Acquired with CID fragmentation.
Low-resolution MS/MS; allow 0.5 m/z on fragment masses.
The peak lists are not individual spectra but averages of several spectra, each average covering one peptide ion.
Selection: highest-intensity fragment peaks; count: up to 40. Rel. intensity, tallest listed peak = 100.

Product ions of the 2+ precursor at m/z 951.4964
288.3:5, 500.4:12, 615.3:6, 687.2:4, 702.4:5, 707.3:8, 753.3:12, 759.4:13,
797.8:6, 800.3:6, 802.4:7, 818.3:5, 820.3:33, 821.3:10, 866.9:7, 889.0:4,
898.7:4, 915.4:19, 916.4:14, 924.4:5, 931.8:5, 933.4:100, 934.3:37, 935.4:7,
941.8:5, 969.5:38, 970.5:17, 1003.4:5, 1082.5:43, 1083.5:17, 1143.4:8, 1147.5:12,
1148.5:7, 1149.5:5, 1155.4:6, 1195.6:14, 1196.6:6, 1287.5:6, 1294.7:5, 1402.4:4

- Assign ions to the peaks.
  {"y2": 288.3, "y4": 500.4, "y5": 615.3, "y6": 702.4, "y7": 759.4, "y9": 969.5, "y10": 1082.5, "y11": 1195.6, "y12": 1294.7, "b6": 707.3, "b7": 820.3, "b8": 933.4, "b10": 1143.4, "b12": 1287.5, "b7-H2O": 802.4, "b8-H2O": 915.4, "b7 iso1": 821.3, "b8-H2O iso1": 916.4, "b8 iso1": 934.3, "y9 iso1": 970.5, "y10 iso1": 1083.5, "y11 iso1": 1196.6}

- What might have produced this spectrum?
  #1 DSYIEVLLPLGSDPDLR 99%

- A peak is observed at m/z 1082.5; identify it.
  m/z 1082.5: y10, the last 10 residues (LPLGSDPDLR), charge 1+.